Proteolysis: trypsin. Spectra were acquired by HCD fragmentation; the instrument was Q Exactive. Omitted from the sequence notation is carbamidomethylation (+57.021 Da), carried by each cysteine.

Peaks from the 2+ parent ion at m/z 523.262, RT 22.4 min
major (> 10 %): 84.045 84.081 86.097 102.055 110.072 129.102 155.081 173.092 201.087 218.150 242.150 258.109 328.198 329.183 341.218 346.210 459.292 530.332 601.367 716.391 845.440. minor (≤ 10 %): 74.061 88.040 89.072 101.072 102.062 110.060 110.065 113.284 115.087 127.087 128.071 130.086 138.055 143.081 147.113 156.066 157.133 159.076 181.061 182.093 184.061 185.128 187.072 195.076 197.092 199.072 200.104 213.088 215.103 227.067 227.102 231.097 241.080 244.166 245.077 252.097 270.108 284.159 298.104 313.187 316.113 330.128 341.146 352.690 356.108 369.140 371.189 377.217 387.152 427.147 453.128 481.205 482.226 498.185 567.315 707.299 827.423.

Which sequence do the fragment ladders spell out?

Precursor m/z 523.262, charge 2+, neutral mass 1044.509 Da.

Take water plus a proton (19.018) as the start and read the y series from the C-terminus:
y1 147.113: +128.095 = K
y2 218.150: +71.037 = A
y3 346.210: +128.060 = Q
y4 459.292: +113.082 = L/I
y5 530.332: +71.040 = A
y6 601.367: +71.035 = A
y7 716.391: +115.024 = D
y8 845.440: +129.049 = E
Step from the final y ion to the whole peptide (MH+): 200.08 = tentatively A + E, order unknown

Reading the b ions from the N-terminus, with a proton (1.007) as the start:
b2 201.087: +200.080 = tentatively A + E, order unknown
b3 330.128: +129.041 = E

Putting the steps together: <200.080>EDAALQAK. This is not a full sequence. Leu and Ile weigh the same, so both are written L.

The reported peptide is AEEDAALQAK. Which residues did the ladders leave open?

- AE: calculated 200.080, observed 200.080
The peptide's calculated mass is 1044.509 Da.

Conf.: confident, 99%
Assignments: 84.045 immonium E-18; 84.081 immonium K-17; 86.097 immonium L/I; 88.040 immonium D; 101.072 immonium Q; 102.055 immonium E; 115.087 internal AA-28; 129.102 y1-18; 130.086 y1-17; 143.081 internal AA; 147.113 y1; 157.133 internal AL-28; 159.076 internal DA-28; 173.092 a2; 185.128 internal AL; 187.072 internal DA; 200.104 internal QA; 201.087 b2; 218.150 y2; 227.067 internal ED-18; 242.150 internal LQ; 245.077 internal ED; 258.109 internal DAA; 298.104 internal EDA-18; 313.187 internal ALQ; 316.113 internal EDA; 328.198 y3-18; 329.183 y3-17; 330.128 b3; 346.210 y3; 371.189 internal DAAL; 387.152 internal EDAA; 427.147 b4-18; 459.292 y4; 498.185 b5-18; 530.332 y5; 601.367 y6; 716.391 y7; 827.423 y8-18; 845.440 y8